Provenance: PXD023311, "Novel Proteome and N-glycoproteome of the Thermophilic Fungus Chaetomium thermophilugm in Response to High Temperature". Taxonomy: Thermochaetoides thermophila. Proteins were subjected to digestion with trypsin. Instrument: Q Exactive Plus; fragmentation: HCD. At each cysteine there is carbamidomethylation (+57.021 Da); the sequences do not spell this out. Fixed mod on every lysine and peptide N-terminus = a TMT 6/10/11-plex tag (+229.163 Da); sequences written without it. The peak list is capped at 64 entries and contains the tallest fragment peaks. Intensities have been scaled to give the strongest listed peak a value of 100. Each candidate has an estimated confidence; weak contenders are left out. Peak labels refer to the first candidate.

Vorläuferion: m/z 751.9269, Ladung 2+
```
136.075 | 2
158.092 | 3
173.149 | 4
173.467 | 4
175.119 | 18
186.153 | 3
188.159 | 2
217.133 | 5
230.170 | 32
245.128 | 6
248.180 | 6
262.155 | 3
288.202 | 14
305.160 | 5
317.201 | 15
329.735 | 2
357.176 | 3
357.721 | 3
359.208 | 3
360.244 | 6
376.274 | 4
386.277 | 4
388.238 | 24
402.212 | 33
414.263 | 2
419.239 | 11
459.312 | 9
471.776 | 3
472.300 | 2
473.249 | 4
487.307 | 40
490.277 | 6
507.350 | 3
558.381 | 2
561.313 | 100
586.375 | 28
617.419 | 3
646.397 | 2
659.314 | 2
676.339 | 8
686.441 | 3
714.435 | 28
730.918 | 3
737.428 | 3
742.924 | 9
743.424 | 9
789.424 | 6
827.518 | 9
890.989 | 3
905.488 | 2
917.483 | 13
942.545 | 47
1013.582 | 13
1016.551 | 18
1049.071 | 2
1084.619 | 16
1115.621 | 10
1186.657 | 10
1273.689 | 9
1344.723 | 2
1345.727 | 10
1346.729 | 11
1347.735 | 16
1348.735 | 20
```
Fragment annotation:
- y1, 175.119
- y3, 419.239
- y4, 490.277
- y5, 561.313
- y6, 676.339
- y7, 789.424
- y8, 917.483
- y9, 1016.551
- y10, 1115.621
- y11, 1186.657
- b1, 317.201
- b2, 388.238
- b3, 487.307
- b4, 586.375
- b5, 714.435
- b6, 827.518
- b7, 942.545
- b8, 1013.582
- b9, 1084.619
- y1-NH3, 158.092
- y2-NH3, 305.160
- y3-NH3, 402.212
- y4-NH3, 473.249
- y6-NH3, 659.314
- a2, 360.244
- a3, 459.312
- a4, 558.381
- a5, 686.441
- p-H2O(2+), 742.924
- int PF-CO, 217.133
- int PF, 245.128
- int QID, 357.176
- cleaved tag, 230.170
- p-H2O(2+) isotope, 743.424
Proposed sequence: SAVVQIDAAPFR
Certainty: high
Explained intensity: 78% | Bonds covered: 10 of 11 | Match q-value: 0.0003 | Source protein: 40S ribosomal protein S8 (CTHT_0005360, G0RY45) | Protein positions: 99-110 | Measured neutral mass: 1501.839 Da